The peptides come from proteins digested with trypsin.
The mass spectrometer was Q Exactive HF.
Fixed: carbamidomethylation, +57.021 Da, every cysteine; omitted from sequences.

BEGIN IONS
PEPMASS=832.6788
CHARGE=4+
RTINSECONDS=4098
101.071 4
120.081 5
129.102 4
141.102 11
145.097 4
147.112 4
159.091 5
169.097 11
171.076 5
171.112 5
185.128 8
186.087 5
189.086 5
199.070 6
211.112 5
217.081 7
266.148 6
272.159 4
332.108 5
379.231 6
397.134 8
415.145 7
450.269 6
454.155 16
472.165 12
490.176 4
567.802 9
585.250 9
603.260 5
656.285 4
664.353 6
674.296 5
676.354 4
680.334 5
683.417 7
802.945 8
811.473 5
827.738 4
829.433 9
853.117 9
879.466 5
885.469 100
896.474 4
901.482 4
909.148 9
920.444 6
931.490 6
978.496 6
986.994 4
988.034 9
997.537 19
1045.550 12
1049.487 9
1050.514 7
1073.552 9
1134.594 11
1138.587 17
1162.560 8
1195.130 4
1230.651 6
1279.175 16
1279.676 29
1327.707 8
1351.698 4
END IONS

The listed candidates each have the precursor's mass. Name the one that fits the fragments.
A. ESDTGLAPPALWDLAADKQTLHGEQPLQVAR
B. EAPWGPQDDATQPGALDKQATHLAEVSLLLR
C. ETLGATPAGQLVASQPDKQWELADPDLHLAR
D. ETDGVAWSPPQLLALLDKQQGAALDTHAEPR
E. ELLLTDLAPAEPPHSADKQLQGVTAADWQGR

ESDTGLAPPALWDLAADKQTLHGEQPLQVAR (A). In terms of matched b and y ions, the counts are 22 for A, 0 for B, 0 for C, 0 for D and 2 for E.

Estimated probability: 0.99
Fragment matches:
y6 683.417
y7 811.473
y9 997.537
y10 1134.594
y10++ 567.802
y14++ 802.945
y17++ 931.490
y18++ 988.034
y19++ 1045.550
y20++ 1138.587
y21++ 1195.130
y22++ 1230.651
y23++ 1279.175
y23+++ 853.117
y24++ 1327.707
y24+++ 885.469
y25+++ 909.148
b2 217.081
b3 332.108
b5 490.176
b6 603.260
b7 674.296
b2-H2O 199.070
b4-H2O 415.145
b5-H2O 472.165
b6-H2O 585.250
b7-H2O 656.285
a2 189.086
int AP-CO 141.102
int AP 169.097
int GL 171.112
int LA 185.128
int APP 266.148
int TGL 272.159
int LAPP 379.231
int PPALWD 680.334
imm(Q) 101.071
imm(W) 159.091
y23++ M+1 1279.676